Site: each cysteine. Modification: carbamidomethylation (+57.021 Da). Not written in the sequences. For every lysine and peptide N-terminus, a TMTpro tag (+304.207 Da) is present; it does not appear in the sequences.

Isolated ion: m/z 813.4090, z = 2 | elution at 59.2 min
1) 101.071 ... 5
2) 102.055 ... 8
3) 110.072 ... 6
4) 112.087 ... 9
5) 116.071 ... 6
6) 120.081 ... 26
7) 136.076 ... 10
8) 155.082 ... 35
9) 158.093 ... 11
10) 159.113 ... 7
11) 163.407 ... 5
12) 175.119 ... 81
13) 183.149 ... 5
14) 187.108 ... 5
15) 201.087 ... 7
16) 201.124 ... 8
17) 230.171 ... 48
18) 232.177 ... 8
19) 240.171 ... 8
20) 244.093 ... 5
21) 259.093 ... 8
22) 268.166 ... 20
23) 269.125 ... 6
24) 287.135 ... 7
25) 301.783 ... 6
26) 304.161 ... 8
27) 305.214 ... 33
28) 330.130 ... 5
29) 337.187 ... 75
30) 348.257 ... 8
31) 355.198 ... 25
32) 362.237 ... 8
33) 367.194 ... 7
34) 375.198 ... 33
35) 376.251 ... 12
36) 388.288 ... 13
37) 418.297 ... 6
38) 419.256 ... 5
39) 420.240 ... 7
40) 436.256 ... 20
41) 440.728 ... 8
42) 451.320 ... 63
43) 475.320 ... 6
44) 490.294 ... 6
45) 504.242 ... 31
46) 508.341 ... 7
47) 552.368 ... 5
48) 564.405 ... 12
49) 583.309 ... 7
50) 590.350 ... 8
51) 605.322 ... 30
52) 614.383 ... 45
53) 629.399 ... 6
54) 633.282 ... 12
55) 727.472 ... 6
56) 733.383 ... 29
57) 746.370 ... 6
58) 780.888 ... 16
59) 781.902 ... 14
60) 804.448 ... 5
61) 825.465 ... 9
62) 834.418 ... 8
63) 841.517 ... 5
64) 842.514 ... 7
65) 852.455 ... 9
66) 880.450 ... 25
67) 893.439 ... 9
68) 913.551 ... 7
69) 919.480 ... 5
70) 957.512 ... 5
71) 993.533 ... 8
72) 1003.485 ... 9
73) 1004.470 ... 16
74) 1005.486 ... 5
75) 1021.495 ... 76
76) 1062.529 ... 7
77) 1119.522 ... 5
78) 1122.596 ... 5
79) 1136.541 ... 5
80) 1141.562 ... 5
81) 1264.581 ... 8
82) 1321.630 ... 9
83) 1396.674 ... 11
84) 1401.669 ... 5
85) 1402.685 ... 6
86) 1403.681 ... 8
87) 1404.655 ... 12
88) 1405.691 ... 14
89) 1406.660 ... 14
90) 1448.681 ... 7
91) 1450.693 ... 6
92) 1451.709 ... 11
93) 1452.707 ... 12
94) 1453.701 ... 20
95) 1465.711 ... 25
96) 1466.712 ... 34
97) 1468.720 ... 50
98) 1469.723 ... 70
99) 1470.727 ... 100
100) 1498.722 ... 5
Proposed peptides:
#1 GGADQFIEEAER | 99%
Chemical formula: C63[13C]7H109N17[15N]2O25; Calculated mass: 1624.8018 Da; Explained intensity: 35%; Cleavages seen: 11 of 11; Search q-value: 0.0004; Organism: Arabidopsis thaliana; Measured neutral mass: 1624.803 Da; Stretches of unproven order: none
Assignments:
  101.071 Q immonium
  102.055 E immonium
  112.087 R-NH3 immonium
  120.081 F immonium
  158.093 y1-NH3
  175.119 y1
  244.093 int(GAD)
  287.135 y2-NH3
  304.161 y2
  305.214 whole tag
  330.130 int(EEA)
  362.237 b1
  375.198 y3
  419.256 b2
  490.294 b3
  504.242 y4
  605.322 b4
  633.282 y5
  733.383 b5
  746.370 y6
  852.455 a6
  880.450 b6
  893.439 y7
  993.533 b7
  1003.485 y8-H2O
  1004.470 y8-NH3
  1021.495 y8
  1264.581 y11
  1451.709 b11
  1452.707 b11 iso1
  1453.701 b11 iso2

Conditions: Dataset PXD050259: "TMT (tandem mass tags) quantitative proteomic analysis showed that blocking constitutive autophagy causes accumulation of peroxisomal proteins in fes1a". Derived from Arabidopsis thaliana. Recorded for this sample: material: seedlings; medium: MS solid medium. Proteolysis: trypsin. Measured on Q Exactive HF (HCD).